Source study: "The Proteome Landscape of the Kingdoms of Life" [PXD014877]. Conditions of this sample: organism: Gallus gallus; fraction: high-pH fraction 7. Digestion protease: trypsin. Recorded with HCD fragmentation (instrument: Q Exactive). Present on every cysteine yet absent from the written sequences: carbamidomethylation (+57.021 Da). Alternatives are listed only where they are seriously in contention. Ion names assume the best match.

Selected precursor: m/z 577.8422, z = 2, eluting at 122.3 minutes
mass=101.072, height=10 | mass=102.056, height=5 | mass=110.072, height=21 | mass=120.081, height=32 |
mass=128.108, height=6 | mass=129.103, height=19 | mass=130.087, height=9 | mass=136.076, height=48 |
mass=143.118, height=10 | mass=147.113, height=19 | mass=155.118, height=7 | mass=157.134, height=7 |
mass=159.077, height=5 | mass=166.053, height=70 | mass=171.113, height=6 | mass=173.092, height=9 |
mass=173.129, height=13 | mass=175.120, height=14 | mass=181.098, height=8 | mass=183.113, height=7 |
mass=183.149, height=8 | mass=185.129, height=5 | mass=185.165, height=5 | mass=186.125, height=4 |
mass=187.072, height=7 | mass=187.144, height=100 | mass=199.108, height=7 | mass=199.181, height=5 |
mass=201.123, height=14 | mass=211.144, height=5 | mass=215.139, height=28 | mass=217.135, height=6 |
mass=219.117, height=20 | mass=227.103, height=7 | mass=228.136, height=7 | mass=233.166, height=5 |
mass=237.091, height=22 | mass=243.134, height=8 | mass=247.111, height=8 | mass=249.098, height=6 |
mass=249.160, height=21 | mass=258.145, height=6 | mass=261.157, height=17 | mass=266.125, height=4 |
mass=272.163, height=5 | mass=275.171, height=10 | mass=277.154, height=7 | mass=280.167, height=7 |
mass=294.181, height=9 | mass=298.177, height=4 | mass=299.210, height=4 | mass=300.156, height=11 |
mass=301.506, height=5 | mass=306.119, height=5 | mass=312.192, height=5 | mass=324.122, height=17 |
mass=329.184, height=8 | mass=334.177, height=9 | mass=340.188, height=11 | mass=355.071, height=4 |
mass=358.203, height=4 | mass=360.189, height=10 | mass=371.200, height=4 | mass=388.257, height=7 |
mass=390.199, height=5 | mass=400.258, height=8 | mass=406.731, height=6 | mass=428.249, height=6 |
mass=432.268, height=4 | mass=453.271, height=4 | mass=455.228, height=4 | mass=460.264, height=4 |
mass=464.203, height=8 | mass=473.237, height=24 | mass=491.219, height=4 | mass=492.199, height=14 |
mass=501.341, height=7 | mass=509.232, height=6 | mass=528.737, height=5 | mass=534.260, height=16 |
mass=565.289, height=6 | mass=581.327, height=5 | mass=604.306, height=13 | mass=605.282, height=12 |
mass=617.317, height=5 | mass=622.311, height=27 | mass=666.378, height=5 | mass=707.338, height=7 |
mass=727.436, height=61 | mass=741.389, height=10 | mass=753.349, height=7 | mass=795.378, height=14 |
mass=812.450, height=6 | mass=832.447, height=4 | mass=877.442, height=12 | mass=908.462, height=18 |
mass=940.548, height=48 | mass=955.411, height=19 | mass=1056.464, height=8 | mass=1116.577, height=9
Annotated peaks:
* 147.113 = y1 +K
* 275.171 = y2 +Q
* 388.257 = y3 +L
* 501.341 = y4 +L
* 727.436 = y6 +PE
* 940.548 = y9 +GGV
* 215.139 = b2 +TL
* 272.163 = b3 +G
* 329.184 = b4 +G
* 428.249 = b5 +V
* 129.103 = y1-H2O
* 130.087 = y1-NH3
* 258.145 = y2-NH3
* 187.144 = a2
* 400.258 = a5
* 228.136 = internal LGG
* 340.188 = internal PEL
* 453.271 = internal PELL
* 581.327 = internal PELLQ
* 101.072 = immonium Q
* 102.056 = immonium E
Candidate sequences:
1) TLGGVPELLQK | 0.99
Molecular formula: C52H91N13O16 | Intensity explained: 31% | Source protein: Ankyrin repeat domain 13A (ANKRD13A, A0A8V0ZT30) | Protein positions: 110-120 | Protein's organism: Gallus gallus | Precursor neutral mass: 1153.670 Da | Residues whose order the peaks leave open: T1-L2, P6-E7